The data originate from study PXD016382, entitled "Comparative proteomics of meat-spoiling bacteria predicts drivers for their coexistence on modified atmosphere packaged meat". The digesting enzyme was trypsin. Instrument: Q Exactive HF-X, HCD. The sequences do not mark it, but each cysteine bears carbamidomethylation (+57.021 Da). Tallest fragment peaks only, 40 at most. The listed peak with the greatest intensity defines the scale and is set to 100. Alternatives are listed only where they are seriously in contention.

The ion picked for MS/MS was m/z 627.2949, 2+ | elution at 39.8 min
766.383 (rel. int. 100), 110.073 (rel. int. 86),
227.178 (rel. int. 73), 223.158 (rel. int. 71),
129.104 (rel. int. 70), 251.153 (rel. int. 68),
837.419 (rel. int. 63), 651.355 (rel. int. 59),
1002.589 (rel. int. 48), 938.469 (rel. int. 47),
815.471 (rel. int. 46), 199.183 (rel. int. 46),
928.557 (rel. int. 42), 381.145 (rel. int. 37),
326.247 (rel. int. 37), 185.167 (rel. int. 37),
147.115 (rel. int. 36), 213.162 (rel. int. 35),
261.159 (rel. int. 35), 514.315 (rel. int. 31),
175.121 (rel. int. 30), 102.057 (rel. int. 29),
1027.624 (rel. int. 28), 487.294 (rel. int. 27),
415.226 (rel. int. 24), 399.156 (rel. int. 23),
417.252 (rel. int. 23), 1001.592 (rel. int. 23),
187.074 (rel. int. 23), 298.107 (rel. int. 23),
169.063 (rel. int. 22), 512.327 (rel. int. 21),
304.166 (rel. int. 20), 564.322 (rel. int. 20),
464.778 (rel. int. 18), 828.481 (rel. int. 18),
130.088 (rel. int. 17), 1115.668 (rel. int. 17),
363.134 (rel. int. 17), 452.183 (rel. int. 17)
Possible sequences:
1) EGETADSFIER: 99%
Molecular formula: C52H80N14O22; Calculated monoisotopic mass: 1252.5572 Da; Mass error: +14.4 ppm; Explained intensity: 32%; Protein: NYN domain-containing protein (RAK27_12700, A0AAW9JRW9); Protein positions: 79-89; Residues whose order the peaks leave open: E1-G2
Interpreted peaks: 766.383 -> y(6)+, 837.419 -> y(7)+, 651.355 -> y(5)+, 938.469 -> y(8)+, 175.121 -> y(1)+, 102.057 -> a(1)+, 399.156 -> b(4)-H2O+, 417.252 -> y(3)+, 187.074 -> b(2)+, 298.107 -> b(3)-H2O+, 169.063 -> b(2)-H2O+, 304.166 -> y(2)+, 564.322 -> y(4)+